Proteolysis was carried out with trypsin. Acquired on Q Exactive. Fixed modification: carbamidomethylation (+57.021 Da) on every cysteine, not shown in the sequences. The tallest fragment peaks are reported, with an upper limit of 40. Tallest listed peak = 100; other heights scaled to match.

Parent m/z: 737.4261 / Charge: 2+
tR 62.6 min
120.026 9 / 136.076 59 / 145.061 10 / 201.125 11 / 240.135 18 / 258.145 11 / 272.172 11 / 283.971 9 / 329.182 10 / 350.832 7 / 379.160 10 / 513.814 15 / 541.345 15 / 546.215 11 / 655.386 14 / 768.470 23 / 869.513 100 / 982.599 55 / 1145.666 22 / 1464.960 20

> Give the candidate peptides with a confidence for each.
ISGAYLTLNVGLPR [near certain, 99%]

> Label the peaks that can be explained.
[(136.076, "imm(Y)"), (145.061, "int SG"), (201.125, "b2"), (240.135, "b3-18"), (258.145, "b3"), (272.172, "y2"), (329.182, "b4"), (379.160, "int SGAY"), (541.345, "y5"), (655.386, "y6"), (768.470, "y7"), (869.513, "y8"), (982.599, "y9"), (1145.666, "y10")]

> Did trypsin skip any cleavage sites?
No, none.